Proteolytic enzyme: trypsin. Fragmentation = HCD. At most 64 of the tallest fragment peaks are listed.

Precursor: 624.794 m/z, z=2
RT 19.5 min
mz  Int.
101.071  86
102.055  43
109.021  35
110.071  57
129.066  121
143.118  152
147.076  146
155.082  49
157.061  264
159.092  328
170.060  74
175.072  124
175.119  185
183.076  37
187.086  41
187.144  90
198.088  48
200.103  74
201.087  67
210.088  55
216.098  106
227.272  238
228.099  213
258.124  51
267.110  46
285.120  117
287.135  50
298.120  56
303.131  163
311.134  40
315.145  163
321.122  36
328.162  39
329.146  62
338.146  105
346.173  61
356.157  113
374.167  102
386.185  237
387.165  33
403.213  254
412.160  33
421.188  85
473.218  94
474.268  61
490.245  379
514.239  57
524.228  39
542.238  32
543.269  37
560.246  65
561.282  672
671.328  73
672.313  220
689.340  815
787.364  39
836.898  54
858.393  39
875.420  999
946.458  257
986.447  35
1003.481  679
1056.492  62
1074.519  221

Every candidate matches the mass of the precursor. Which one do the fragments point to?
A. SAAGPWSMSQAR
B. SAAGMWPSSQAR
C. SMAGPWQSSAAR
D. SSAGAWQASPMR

SSAGAWQASPMR, option D.

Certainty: secure
Peak labels: 875.420 [y7], 689.340 [y6], 1003.481 [y9], 561.282 [y5], 490.245 [y4], 159.092 [imm(W)], 157.061 [b2-H2O], 946.458 [y8], 403.213 [y3], 386.185 [y3-NH3], 1074.519 [y10], 672.313 [y6-NH3], 228.099 [b3-H2O], 175.119 [y1], 315.145 [internal WQ], 303.131 [b4], 147.076 [a2], 175.072 [b2], 129.066 [internal AG], 285.120 [b4-H2O], 356.157 [b5-H2O], 216.098 [internal SAG], 374.167 [b5], 473.218 [y4-NH3], 101.071 [imm(Q)], 200.103 [internal QA], 671.328 [y6-H2O], 560.246 [b6], 346.173 [a5], 258.124 [internal AW], 287.135 [internal QAS], 198.088 [internal SAG-H2O], 858.393 [y7-NH3], 543.269 [y5-H2O], 986.447 [y9-NH3], 542.238 [b6-H2O]